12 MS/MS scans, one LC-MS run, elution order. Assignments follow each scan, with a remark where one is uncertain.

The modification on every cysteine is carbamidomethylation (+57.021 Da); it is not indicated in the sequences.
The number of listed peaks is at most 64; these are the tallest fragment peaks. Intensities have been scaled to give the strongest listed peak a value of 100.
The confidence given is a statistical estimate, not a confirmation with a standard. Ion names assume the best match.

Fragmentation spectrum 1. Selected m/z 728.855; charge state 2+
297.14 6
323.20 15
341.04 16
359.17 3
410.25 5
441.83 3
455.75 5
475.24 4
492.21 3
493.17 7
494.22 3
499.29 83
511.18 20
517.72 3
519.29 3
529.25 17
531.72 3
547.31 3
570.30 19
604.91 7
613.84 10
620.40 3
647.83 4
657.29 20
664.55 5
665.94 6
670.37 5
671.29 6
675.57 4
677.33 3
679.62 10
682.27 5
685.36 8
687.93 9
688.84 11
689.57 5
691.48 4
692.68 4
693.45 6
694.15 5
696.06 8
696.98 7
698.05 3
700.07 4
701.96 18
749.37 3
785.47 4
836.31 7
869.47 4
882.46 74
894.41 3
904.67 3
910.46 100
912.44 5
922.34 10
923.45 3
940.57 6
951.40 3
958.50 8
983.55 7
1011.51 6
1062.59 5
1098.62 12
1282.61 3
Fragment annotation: 341.04 b3-H2O | 359.17 b3 | 455.75 y8^2 | 499.29 y4 | 519.29 a5 | 529.25 b5-H2O | 547.31 b5 | 570.30 y5 | 613.84 y11^2 | 685.36 y6 | 910.46 y8 | 958.50 b9 | 1011.51 y9 | 1098.62 y10 | 1282.61 b12
Assignment: ETQSTPQS(fo)APQVR
Match probability: 0.45
Could also be: ETQS(fo)TPQSAPQVR (0.30)
The doubt is over which residue is modified.

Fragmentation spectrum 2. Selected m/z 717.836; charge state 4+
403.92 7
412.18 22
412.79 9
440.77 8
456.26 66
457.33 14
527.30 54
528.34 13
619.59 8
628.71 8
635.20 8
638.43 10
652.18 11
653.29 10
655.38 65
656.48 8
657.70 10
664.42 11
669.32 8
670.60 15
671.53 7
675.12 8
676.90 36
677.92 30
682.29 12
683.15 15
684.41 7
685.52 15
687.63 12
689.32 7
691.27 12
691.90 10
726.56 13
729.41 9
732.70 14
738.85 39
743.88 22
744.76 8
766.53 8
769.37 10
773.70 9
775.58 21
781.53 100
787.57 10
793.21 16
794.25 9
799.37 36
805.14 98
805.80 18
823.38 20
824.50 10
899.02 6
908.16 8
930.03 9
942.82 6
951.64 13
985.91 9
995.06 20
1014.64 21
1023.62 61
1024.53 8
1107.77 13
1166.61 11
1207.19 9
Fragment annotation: no assignments
Assignment: unknown

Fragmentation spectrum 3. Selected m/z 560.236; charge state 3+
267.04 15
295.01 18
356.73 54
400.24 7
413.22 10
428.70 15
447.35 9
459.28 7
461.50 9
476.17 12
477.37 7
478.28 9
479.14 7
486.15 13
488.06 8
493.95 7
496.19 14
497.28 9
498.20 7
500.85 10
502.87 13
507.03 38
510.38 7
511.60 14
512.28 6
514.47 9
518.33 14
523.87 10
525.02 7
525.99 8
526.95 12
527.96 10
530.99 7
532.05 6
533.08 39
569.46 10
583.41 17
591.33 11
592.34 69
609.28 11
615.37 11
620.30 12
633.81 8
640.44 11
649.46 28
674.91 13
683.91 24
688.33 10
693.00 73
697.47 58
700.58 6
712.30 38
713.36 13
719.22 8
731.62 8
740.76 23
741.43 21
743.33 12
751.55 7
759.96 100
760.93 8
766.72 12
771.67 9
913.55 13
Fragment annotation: 295.01 b2 | 356.73 y6^2 | 400.24 y7^2 | 413.22 y3 | 428.70 y8^2 | 486.15 y9^2 | 496.19 b4 | 533.08 b10^2 | 592.34 y11^2 | 615.37 y5 | 633.81 b12^2 | 649.46 y12^2 | 693.00 y13^2 | 712.30 y6 | 713.36 y6 13C
Assignment: M(ox)FSNPDN(deam)GSPAMTHR
Match probability: 0.98
Elemental formula: C68H103N21O25S2
Explained intensity: 38%

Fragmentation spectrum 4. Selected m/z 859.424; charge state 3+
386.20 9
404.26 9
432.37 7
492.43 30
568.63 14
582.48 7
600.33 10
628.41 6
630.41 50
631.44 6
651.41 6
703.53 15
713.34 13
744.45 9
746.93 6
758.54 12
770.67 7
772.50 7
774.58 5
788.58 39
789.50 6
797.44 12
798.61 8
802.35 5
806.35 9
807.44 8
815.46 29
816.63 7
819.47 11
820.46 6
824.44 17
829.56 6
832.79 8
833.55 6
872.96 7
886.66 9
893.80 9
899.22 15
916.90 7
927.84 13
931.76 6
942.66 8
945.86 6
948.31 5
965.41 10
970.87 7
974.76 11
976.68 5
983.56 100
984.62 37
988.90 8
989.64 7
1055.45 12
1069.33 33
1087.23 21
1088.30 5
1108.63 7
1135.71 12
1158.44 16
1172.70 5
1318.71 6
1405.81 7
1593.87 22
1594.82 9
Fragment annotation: 386.20 b5-H2O | 404.26 b5 | 432.37 y4 | 492.43 y10^2 | 600.33 b7 | 630.41 y6 | 631.44 y6 13C | 703.53 b16^2 | 744.45 b9 | 746.93 b17^2 | 758.54 y7 | 788.58 b18-H2O^2 | 797.44 b18^2 or y8-H2O | 815.46 y8 | 816.63 y8 13C | 824.44 b10-NH3 | 886.66 y9 | 916.90 y19^2 | 983.56 y10 | 984.62 y10 13C | 988.90 y21^2 | 1087.23 y23^2 | 1108.63 b25^2 | 1158.44 b26^2 | 1318.71 b15 | 1405.81 b16 | 1593.87 b18 | 1594.82 b18 13C
Assignment: SSGATPVSGPPPPS(fo)ASSTPAGQPTAVSR
Match probability: 0.60
Could also be: SSGATPVSGPPPPSAS(fo)STPAGQPTAVSR (0.15)
The doubt is over which residue is modified.

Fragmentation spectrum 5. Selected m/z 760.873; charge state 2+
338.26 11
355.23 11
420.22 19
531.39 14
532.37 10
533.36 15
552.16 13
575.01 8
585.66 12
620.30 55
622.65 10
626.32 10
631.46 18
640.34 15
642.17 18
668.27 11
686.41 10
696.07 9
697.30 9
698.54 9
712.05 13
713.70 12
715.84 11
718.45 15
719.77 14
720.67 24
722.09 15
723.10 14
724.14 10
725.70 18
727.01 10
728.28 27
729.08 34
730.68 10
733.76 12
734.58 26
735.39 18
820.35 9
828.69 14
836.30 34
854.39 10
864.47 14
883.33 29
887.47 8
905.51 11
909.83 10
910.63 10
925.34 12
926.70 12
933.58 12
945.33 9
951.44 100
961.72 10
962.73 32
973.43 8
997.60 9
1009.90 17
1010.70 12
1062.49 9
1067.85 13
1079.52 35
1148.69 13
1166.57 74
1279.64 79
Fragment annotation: 338.26 b3-NH3 | 355.23 b3 | 420.22 y3 | 533.36 y4 | 620.30 y5 | 640.34 y11^2 | 735.39 y6 | 836.30 y7 | 951.44 y8 | 1062.49 y9-NH3 | 1079.52 y9 | 1166.57 y10 | 1279.64 y11
Assignment: QILSQS(fo)TDSLNMR
Match probability: 0.80
Could also be: QILSQST(fo)DSLNMR (0.10)
The doubt is over which residue is modified.

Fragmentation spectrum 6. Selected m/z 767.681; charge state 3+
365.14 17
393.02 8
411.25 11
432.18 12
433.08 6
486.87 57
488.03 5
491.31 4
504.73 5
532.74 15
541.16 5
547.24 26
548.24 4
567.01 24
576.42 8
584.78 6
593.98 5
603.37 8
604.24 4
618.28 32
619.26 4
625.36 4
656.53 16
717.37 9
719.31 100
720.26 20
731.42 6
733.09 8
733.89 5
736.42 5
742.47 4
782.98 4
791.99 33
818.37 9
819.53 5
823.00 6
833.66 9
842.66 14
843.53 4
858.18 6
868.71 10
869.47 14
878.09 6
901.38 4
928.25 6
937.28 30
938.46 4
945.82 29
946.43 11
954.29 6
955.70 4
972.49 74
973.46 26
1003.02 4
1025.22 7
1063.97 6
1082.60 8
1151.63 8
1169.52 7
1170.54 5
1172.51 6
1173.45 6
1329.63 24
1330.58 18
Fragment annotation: 411.25 b4 | 432.18 y4 | 486.87 y10^2 | 532.74 b11-H2O^2 | 547.24 y5 | 548.24 y5 13C | 567.01 y11^2 | 576.42 b12-H2O^2 | 603.37 b6-H2O | 604.24 b6-H2O 13C | 618.28 y6 | 619.26 y6 13C | 656.53 b13-H2O^2 | 719.31 y7 | 720.26 y7 13C | 736.42 b7 | 742.47 b15^2 | 791.99 b16^2 | 818.37 y8 | 819.53 y8 13C | 833.66 b17-H2O^2 | 842.66 b17^2 | 878.09 b18^2 | 938.46 b9 | 945.82 y19^2 | 972.49 y10 | 973.46 y10 13C | 1063.97 b22^2 | 1082.60 b11 | 1169.52 b12 | 1170.54 b12 13C | 1329.63 b13 | 1330.58 b13 13C
Assignment: EPALPLDSDSGSCPGVTAN(deam)GEAR
Match probability: 0.95
Elemental formula: C93H149N27O39S
Explained intensity: 73%
Organism: Mus musculus

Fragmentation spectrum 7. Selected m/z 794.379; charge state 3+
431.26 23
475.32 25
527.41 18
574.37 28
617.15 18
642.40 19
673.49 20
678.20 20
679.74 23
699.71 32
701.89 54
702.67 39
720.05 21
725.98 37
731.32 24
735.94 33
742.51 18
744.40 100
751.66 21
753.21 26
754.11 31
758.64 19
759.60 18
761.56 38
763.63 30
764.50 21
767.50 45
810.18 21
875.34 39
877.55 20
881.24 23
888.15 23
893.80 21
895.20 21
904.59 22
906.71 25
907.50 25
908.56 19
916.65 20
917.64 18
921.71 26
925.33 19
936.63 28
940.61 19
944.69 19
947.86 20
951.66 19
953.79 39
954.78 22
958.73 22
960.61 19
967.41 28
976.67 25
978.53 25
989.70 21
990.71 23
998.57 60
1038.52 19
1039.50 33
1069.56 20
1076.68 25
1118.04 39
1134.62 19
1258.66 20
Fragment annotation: 475.32 y4 | 574.37 y5 | 744.40 y7 | 754.11 b16^2 | 875.34 y8 | 904.59 b19^2 | 906.71 y18^2 | 953.79 b20^2 | 976.67 y9 | 990.71 y20^2 | 1076.68 y22^2 | 1118.04 b23^2 | 1134.62 y11
Assignment: QTTAPATMS(fo)TAASGTTMGLVEQAK
Match probability: 0.10
Could also be: QTTAPAT(fo)MSTAASGTTMGLVEQAK (0.05); (fo)-QTTAPATMSTAASGTTMGLVEQAK (0.05); QTTAPATMSTAAS(fo)GTTMGLVEQAK (0.05)
The doubt is over which residue is modified.

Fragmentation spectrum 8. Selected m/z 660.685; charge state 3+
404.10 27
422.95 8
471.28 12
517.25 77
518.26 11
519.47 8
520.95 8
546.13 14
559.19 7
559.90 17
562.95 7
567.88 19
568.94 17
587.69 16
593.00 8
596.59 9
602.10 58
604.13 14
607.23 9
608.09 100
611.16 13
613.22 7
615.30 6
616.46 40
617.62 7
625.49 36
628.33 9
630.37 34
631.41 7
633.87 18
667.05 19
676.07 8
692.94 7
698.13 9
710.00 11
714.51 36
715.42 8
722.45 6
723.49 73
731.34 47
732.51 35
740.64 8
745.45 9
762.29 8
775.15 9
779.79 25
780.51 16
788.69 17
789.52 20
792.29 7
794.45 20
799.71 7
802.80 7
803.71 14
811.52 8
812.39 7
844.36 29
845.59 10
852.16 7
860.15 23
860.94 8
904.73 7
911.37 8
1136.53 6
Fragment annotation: 404.10 y3 | 517.25 y4 | 518.26 y4 13C | 520.95 y9^2 | 559.90 b11-H2O^2 | 608.09 y16^3 | 613.22 y5-NH3 | 616.46 b12-H2O^2 | 625.49 b12^2 | 630.37 y5 | 631.41 y5 13C | 676.07 b13^2 | 723.49 b14-H2O^2 | 731.34 y6 | 844.36 y7 | 911.37 y16^2 | 1136.53 b11
Assignment: GTPQTPKDDPVLTLLS(fo)NR
Match probability: 0.85
Elemental formula: C85H142N24O30
Explained intensity: 46%

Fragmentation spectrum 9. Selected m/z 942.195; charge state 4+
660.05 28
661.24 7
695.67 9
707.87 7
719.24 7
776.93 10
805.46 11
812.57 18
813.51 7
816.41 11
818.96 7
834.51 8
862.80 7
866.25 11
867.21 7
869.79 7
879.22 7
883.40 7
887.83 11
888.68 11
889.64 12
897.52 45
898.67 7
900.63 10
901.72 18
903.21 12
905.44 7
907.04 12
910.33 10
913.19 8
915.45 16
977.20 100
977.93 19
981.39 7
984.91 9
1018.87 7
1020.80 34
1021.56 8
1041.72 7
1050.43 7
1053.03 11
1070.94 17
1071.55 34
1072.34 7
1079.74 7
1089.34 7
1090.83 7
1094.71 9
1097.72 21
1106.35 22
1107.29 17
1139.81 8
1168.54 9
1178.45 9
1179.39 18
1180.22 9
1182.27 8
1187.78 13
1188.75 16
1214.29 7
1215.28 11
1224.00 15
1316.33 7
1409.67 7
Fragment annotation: 805.46 b7 | 866.25 y8 | 867.21 y8 13C | 897.52 b17-H2O^2 | 915.45 b8-H2O or y26^3 | 977.20 y18^2 | 1020.80 y19^2 | 1070.94 y20^2 | 1224.00 y23^2 | 1316.33 y25^2
Assignment: TLSM(ox)ENIQSLNAAYATSGPMYLSDHEGVASTTYPK via the M+2 peak
Match probability: 0.90
Elemental formula: C162H251N41O58S2
Explained intensity: 31%

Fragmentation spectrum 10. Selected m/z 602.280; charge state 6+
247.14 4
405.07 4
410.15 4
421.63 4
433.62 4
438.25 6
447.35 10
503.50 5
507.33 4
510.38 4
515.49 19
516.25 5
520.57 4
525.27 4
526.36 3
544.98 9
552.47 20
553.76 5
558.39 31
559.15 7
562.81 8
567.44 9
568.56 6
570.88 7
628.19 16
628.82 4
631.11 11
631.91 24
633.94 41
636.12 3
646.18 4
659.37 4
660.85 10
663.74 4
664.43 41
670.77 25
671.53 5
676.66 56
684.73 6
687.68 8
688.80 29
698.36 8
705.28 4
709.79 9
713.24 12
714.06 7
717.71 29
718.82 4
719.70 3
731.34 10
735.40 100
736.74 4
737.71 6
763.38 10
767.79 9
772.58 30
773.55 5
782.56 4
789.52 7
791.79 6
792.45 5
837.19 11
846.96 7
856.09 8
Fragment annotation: 510.38 y4 | 567.44 y5 | 631.11 y10^2 | 633.94 y16^3 | 676.66 y17^3 | 687.68 y11^2 | 698.36 y6 | 772.58 y13^2 | 837.19 y14^2 | 856.09 b14^2 or y21^3
Assignment: EYYSEADAS(fo)HCIQQILEAVLHCHQMGVVHR
Match probability: 0.20
Could also be: EYYS(fo)EADASHCIQQILEAVLHCHQMGVVHR (0.10)
The doubt is over which residue is modified.

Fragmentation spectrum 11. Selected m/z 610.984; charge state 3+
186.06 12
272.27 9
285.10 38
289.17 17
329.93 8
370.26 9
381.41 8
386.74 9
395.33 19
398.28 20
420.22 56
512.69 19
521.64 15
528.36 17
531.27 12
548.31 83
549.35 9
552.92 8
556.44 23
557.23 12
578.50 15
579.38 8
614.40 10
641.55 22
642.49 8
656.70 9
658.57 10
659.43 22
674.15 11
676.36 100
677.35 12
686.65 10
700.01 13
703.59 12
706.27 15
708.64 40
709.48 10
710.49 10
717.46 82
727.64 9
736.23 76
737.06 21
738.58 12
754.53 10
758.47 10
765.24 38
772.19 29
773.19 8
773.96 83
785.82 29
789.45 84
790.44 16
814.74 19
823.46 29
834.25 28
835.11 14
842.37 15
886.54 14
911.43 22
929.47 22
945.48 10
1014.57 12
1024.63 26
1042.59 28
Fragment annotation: 186.06 b2 | 285.10 b3 | 289.17 y2 | 370.26 a4 | 395.33 y6^2 | 398.28 b4 | 420.22 y3 | 531.27 y4-NH3 | 548.31 y4 | 549.35 y4 13C | 552.92 y9^2 | 578.50 b11^2 | 614.40 b6 | 674.15 y11^2 | 676.36 y5 | 677.35 y5 13C | 717.46 y12^2 | 772.19 b14^2 | 773.96 y13^2 | 789.45 y6 | 790.44 y6 13C | 823.46 y14^2 | 842.37 b8 | 929.47 b9 | 1042.59 b10
Assignment: ANVISELN(deam)SILQQMNR
Match probability: 0.99
Elemental formula: C76H131N23O27S
Explained intensity: 55%

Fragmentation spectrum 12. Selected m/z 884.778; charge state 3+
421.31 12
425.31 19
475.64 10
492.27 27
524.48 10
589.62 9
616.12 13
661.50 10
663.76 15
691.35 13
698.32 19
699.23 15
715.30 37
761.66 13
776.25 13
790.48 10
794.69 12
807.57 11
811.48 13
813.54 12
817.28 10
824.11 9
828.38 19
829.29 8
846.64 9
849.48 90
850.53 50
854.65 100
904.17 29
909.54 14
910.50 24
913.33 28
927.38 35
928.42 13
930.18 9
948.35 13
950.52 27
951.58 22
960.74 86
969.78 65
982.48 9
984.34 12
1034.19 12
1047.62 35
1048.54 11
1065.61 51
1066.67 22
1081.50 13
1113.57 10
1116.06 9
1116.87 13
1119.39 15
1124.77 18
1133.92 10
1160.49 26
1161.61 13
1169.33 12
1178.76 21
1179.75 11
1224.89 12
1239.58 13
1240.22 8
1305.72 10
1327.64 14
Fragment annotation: 421.31 y3 | 425.31 y7^2 | 492.27 y4 | 616.12 b6 | 715.30 b7 | 828.38 b8 | 829.29 b8 13C | 849.48 y7 | 850.53 y7 13C | 854.65 y15-H2O^2 | 927.38 b9 | 928.42 b9 13C | 950.52 y8 | 960.74 y17-H2O^2 | 969.78 y17^2 | 1065.61 y9 | 1066.67 y9 13C | 1081.50 b20^2 | 1113.57 b11 | 1133.92 y20^2 | 1169.33 y21^2 | 1178.76 y10 | 1179.75 y10 13C | 1239.58 b23^2 | 1327.64 b13
Assignment: DAEAS(fo)NVLVGEVDFLDTPFIAFVR
Match probability: 0.70
Could also be: (fo)-DAEASNVLVGEVDFLDTPFIAFVR (0.15)
The doubt is over which residue is modified.

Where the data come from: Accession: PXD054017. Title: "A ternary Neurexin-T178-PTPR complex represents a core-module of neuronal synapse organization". The study's record names Mus musculus and Rattus norvegicus. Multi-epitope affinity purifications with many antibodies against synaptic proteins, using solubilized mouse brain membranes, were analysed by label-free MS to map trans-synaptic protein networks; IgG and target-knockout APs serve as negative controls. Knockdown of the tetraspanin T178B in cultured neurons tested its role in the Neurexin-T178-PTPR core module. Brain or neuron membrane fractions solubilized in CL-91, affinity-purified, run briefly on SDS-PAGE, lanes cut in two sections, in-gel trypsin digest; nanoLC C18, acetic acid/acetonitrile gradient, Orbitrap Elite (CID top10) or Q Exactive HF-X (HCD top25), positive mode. Peptides were produced with trypsin as the protease. The experiment used CID for fragmentation. Low-resolution MS/MS; allow 0.5 m/z on fragment masses.